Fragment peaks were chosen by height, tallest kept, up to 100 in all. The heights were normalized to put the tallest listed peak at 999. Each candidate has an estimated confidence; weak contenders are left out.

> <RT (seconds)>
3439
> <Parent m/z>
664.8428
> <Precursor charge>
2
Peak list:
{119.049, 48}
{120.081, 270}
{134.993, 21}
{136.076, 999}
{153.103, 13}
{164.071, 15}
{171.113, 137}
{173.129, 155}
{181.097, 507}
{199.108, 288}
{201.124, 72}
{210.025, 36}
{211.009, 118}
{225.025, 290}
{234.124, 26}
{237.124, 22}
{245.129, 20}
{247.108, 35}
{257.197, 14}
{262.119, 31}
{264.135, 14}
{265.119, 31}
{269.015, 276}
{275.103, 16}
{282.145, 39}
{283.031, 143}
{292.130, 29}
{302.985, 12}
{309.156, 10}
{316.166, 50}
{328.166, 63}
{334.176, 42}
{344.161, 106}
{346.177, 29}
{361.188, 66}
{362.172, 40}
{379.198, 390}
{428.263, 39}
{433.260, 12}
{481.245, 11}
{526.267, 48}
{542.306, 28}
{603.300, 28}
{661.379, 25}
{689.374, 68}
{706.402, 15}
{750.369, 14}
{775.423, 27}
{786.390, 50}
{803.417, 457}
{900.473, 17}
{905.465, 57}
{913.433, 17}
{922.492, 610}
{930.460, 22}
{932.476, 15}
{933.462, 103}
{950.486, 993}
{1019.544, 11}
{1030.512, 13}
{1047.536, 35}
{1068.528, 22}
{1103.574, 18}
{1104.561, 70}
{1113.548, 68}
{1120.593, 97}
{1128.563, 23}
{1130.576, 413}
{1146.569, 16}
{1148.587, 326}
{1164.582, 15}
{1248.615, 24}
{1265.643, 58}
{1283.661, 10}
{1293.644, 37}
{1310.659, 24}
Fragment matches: 181.097 [y1] | 282.145 [y2] | 379.198 [y3] | 526.267 [y4] | 1128.563 [y9] | 201.124 [b2] | 428.263 [b4] | 542.306 [b5] | 689.374 [b6] | 803.417 [b7] | 950.486 [b8] | 1047.536 [b9] | 1148.587 [b10] | 264.135 [y2-H2O] | 361.188 [y3-H2O] | 786.390 [b7-NH3] | 932.476 [b8-H2O] | 933.462 [b8-NH3] | 1030.512 [b9-NH3] | 1130.576 [b10-H2O] | 173.129 [a2] | 661.379 [a6] | 775.423 [a7] | 922.492 [a8] | 1019.544 [a9] | 1120.593 [a10] | 171.113 [int. PT-CO] | 199.108 [int. PT] | 234.124 [int. NF-CO] | 245.129 [int. FP] | 262.119 [int. NF] | 328.166 [int. FPT-H2O] | 346.177 [int. FPT] | 120.081 [Imm-F] | 136.076 [Imm-Y]
Call: SLARNFNFPTY-(amid) (99%)
Formula: C62H89N17O16
Mass error: +2.8 ppm
Matched intensity: 77%
Stretches of unproven order: S1-L2, A3-R4

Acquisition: Sample organism: Tenebrio molitor. Sample preparation did not include digestion with a protease. The instrument in this experiment was Q Exactive.